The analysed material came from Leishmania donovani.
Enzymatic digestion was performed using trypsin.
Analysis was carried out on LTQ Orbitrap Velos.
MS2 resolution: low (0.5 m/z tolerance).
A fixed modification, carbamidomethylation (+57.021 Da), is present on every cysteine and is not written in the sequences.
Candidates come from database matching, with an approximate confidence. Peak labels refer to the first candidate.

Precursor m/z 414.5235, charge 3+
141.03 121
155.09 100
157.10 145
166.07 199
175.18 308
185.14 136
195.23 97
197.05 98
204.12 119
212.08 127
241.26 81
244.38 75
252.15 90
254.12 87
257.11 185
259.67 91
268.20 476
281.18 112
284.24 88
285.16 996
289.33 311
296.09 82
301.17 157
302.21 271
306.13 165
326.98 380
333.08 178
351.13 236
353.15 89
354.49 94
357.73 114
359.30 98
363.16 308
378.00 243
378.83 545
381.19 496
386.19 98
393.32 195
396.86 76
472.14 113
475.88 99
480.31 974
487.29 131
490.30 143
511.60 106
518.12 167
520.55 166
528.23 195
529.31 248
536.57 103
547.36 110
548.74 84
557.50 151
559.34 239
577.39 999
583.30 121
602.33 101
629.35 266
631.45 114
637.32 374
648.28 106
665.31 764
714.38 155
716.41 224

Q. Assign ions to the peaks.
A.
- y1 +R, 175.18
- y2 +M, 306.13
- y3 +S, 393.32
- y4 +S, 480.31
- y5 +P, 577.39
- y5^2, 289.33
- y6 +H, 714.38
- y6^2, 357.73
- b2 +FH, 285.16
- b4 +NE, 528.23
- b5 +H, 665.31

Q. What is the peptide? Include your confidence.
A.
1. FHNEHPSSMR: near certain

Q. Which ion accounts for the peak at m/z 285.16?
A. The m/z 285.16 peak is b2, meaning the first 2 residues (FH), charge 1+.

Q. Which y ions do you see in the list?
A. y1, y2, y3, y4, y5 and y6.

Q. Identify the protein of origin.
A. Mitogen_activated_protein_kinase_putative/GeneDB: LmjF.33.1380 (CGC20_10730, A0A504Y273), residues 350 to 359; number of other genes with the same peptide: 1.